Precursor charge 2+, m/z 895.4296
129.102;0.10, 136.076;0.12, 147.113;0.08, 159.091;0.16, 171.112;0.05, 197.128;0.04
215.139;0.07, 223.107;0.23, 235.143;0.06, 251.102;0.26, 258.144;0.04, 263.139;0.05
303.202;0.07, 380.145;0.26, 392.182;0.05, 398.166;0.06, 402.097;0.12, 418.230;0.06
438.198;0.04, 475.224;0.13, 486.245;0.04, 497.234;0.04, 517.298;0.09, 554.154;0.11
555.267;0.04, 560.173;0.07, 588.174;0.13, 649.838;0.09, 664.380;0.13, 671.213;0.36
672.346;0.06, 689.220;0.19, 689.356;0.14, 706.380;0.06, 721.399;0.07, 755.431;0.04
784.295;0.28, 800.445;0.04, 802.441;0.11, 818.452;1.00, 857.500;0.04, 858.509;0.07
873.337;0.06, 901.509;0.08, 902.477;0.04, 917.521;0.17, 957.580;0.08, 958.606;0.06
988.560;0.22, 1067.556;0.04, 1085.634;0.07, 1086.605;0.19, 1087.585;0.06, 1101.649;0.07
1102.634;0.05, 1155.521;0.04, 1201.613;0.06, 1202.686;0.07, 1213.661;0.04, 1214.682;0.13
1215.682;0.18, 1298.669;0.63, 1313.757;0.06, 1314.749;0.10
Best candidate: C[+39.9949]EEWTIAVPGPPHSVK
Estimated confidence: 70%
Next best: something unlisted, probability 30%
Neutral mass: 1788.845 Da
Peak annotations:
  818.45 y8
  671.21 b5-H2O
  784.30 b6-H2O
  988.56 y10
  689.22 b5
  917.52 y9
  159.09 immonium W
  588.17 b4
  664.38 y6
  402.10 b3
  129.10 y1-H2O
  147.11 y1
  1101.65 y11
  1202.69 y12
  721.40 y7
  215.14 TI internal
  873.34 b7
  171.11 AV internal
  197.13 VP internal
  486.25 PGPPH internal
  800.45 y8-H2O

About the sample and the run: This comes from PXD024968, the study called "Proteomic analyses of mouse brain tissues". Source organism: Mus musculus. The digest was prepared with trypsin. The spectra come from Q Exactive HF, and fragmentation was by HCD.